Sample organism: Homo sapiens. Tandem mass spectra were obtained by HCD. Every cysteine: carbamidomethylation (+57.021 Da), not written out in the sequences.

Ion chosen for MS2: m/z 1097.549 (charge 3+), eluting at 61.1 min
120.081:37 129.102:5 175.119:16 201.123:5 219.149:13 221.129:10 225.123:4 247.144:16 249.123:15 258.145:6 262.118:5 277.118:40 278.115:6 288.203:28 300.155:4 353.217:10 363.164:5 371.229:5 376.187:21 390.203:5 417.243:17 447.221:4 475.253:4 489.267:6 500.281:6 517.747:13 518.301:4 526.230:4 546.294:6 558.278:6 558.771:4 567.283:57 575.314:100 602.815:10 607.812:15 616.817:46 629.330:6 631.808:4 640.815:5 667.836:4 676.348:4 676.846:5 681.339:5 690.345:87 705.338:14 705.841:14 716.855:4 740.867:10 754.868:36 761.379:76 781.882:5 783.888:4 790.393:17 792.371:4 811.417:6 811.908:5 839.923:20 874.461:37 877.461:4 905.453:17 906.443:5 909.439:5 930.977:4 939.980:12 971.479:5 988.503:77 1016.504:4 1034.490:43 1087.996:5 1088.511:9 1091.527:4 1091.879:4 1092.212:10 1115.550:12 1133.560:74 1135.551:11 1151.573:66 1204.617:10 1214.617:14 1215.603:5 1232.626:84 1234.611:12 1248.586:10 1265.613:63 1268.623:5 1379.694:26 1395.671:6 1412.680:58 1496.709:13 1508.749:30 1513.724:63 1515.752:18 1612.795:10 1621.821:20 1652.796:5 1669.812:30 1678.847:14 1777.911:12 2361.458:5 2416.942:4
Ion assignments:
- 175.119: y1 +R
- 288.203: y2 +L
- 417.243: y3 +E
- 518.301: y4 +T
- 575.314: y5 +G
- 690.345: y6 +D
- 761.379: y7 +A
- 874.461: y8 +L
- 988.503: y9 +N
- 1151.573: y10 +Y
- 1265.613: y11 +N
- 1412.680: y12 +F
- 1513.724: y13 +T
- 1612.795: y14 +V
- 1669.812: y15 +G
- 792.371: b7
- 905.453: b8 +I
- 1034.490: b9 +E
- 517.747: b9++
- 1133.560: b10 +V
- 567.283: b10++
- 1232.626: b11 +V
- 616.817: b11++
- 1379.694: b12 +F
- 1508.749: b13 +E
- 754.868: b13++
- 1621.821: b14 +L
- 811.417: b14++
- 1678.847: b15 +G
- 839.923: b15++
- 1777.911: b16 +V
- 939.980: b17++ +T
- 500.281: y4-H2O
- 971.479: y9-NH3
- 1248.586: y11-NH3
- 1395.671: y12-NH3
- 1496.709: y13-NH3
- 1652.796: y15-NH3
- 1115.550: b10-H2O
- 558.771: b10-NH3++
- 1214.617: b11-H2O
- 1215.603: b11-NH3
- 607.812: b11-H2O++
- 681.339: b12-H2O++
- 930.977: b17-H2O++
- 1091.879: prec-NH3+++
- 201.123: int VT
- 219.149: int VF-CO
- 221.129: int TF-CO
- 247.144: int VF
- 249.123: int TF
- 258.145: int GVT
- 262.118: int FN
- 277.118: int FE
- 278.115: int NY
- 300.155: int ELG
- 363.164: int TFN
- 371.229: int LGVT
- 376.187: int VFE
- 390.203: int FEL
- 447.221: int FELG
- 475.253: int EVVF
- 489.267: int VFEL
- 526.230: int TFNY
- 120.081: immonium F
- 1092.212: prec-NH3+++ iso1
Proposed peptide: ESSAFRNIEVVFELGVTFNYNLADGTELR
Probability correct: 99%
Mods: none; Formula: C147H224N38O48; Share of listed intensity explained: 87%